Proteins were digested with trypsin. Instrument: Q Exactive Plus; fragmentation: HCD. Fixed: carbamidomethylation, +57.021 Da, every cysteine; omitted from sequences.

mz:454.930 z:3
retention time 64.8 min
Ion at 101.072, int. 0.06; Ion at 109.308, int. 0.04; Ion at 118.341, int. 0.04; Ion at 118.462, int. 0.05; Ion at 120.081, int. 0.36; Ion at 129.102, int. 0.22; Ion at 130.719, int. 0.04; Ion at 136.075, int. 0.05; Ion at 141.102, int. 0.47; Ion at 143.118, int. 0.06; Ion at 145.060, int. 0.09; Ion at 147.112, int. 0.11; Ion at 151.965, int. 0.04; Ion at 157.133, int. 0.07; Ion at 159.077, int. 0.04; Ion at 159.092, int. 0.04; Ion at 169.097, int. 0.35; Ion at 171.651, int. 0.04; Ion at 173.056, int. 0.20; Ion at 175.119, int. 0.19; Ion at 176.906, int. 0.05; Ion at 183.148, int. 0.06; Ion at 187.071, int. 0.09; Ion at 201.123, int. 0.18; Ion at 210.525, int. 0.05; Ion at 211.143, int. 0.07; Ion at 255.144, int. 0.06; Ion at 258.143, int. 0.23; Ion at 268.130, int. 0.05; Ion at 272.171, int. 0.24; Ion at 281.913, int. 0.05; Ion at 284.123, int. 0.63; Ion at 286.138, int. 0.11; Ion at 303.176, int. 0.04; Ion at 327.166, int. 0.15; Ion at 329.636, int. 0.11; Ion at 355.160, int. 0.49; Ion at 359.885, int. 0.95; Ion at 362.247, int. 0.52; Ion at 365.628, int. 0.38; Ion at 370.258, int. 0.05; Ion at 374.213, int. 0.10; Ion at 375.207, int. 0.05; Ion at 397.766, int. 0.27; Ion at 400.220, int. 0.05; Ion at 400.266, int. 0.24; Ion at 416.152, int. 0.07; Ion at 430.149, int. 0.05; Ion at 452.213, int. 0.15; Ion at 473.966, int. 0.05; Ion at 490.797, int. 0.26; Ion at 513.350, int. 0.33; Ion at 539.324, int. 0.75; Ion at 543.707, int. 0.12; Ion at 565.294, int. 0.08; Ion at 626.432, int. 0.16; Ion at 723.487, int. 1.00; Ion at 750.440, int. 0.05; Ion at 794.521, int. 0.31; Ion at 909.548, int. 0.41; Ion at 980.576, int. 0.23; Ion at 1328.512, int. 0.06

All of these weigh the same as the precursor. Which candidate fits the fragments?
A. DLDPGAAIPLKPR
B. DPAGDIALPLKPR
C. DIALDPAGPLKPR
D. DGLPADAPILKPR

Choose D, DGLPADAPILKPR.

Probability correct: 0.99
Fragment matches: 141.102 internal PA-CO, 145.060 a2, 159.077 internal AD-CO, 169.097 internal PA, 173.056 b2, 175.119 y1, 183.148 internal LP-CO, 187.071 internal AD, 211.143 internal LP, 255.144 y2-NH3, 258.143 a3, 268.130 b3-H2O, 272.171 y2, 284.123 internal PAD, 286.138 b3, 355.160 internal PADA, 359.885 y10+++, 362.247 y6++, 397.766 y7++, 400.266 y3, 452.213 internal PADAP, 490.797 y9++, 513.350 y4, 539.324 y10++, 565.294 internal PADAPI, 626.432 y5, 723.487 y6, 794.521 y7, 909.548 y8